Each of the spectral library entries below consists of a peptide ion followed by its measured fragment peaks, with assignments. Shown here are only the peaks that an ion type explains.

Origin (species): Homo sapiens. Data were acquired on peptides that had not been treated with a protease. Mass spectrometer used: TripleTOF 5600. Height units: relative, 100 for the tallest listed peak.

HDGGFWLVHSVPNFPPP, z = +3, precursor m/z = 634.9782
253.10 34 b2
310.17 70 y3
525.25 43 b9²⁺
559.77 28 b10-H2O²⁺
700.29 30 b6
797.41 30 b14²⁺
813.37 51 b7
912.42 94 b8
1090.53 33 y10
1136.57 62 b10
1217.58 100 b11-H2O
1235.59 34 b11
1446.74 84 b13
1673.75 50 b15-NH3
Reliability: very strong